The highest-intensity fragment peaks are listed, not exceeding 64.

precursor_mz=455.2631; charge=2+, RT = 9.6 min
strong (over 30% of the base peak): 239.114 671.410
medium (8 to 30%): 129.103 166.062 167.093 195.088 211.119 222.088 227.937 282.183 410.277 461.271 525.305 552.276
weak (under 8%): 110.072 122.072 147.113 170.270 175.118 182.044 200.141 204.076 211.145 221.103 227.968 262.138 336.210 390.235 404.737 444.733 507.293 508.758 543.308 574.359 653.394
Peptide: THPLAKDK, confident
Modifications: none | Calculated mass: 908.5080 Da | Bonds covered: 7 of 7 | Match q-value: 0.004 | Order taken from the database: none
Ion assignments: 110.072: Imm-H, 129.103: y1-H2O, 147.113: y1, 200.141: internal-AK, 211.119: a2, 211.145: internal-PL, 221.103: b2-H2O, 239.114: b2, 262.138: y2, 282.183: internal-PLA, 336.210: y6++, 390.235: y3, 404.737: y7++, 410.277: internal-PLAK, 461.271: y4, 525.305: internal-PLAKD, 574.359: y5, 653.394: y6-H2O, 671.410: y6

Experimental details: Species listed for the study: Mus musculus and Heterocephalus glaber. The sample: extract: in-gel tryptic digest. The peptides result from digestion with trypsin. Fragmentation: HCD; instrument: Orbitrap Exploris 480.